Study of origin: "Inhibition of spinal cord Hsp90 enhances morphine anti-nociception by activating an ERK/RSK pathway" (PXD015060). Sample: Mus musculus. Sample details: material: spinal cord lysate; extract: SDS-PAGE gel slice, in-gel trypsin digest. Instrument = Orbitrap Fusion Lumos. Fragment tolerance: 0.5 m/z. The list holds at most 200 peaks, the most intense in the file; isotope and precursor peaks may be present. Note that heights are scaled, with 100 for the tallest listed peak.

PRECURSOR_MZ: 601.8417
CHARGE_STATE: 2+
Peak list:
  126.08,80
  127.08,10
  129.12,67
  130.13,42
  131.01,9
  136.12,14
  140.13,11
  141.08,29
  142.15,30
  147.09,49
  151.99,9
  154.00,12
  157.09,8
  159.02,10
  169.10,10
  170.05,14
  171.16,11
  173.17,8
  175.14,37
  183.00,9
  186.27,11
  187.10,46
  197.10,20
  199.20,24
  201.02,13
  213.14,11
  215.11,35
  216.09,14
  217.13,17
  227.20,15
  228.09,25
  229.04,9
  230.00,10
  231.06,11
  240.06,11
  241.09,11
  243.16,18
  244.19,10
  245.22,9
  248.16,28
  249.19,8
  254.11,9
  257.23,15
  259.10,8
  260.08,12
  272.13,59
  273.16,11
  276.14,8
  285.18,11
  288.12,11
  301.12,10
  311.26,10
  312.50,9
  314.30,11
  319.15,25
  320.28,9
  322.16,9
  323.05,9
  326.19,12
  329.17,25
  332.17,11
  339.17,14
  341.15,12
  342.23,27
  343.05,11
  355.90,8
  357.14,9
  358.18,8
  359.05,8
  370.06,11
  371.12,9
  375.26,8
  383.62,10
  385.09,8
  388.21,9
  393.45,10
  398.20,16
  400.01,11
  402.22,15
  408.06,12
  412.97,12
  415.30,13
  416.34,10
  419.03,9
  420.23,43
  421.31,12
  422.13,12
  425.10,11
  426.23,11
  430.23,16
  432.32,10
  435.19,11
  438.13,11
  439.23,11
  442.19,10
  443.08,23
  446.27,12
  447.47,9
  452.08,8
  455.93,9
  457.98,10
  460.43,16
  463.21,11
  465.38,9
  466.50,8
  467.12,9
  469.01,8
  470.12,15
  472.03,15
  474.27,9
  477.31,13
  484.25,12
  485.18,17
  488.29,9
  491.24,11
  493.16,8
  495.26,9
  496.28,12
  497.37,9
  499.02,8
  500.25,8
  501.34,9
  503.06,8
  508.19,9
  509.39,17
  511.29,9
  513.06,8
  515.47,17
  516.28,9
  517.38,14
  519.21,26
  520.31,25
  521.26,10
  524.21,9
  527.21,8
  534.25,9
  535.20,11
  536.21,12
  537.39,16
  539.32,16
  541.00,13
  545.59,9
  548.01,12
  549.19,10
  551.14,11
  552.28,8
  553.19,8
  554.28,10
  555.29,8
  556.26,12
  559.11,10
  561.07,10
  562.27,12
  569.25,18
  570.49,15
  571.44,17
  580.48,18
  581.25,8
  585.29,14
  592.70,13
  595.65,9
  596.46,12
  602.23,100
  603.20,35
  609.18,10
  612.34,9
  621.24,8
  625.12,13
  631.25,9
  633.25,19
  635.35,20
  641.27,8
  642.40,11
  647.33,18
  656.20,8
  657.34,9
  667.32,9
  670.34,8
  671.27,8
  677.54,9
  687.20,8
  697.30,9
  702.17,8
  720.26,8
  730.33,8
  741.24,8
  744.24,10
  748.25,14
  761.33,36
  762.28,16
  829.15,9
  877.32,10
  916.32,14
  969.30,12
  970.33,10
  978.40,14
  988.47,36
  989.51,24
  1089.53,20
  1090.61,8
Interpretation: ITGK(ac)NQVTATK (prob. 0.99)
Mods: acetylation on K4 | Calculated monoisotopic mass: 1201.6667 Da | Explained intensity: 21% | Bonds covered: 10 of 10 | Neutral mass: 1201.669 Da
Labelled peaks: 147.09 y1; 248.16 y2; 319.15 y3; 420.23 y4; 519.21 y5; 647.33 y6; 761.33 y7; 988.47 y9; 1089.53 y10; 215.11 b2; 272.13 b3; 442.19 b4; 556.26 b5; 129.12 y1-H2O; 197.10 b2-H2O; 254.11 b3-H2O; 667.32 b6-NH3; 187.10 a2; 421.31 y4 isotope; 762.28 y7 isotope; 989.51 y9 isotope; 1090.61 y10 isotope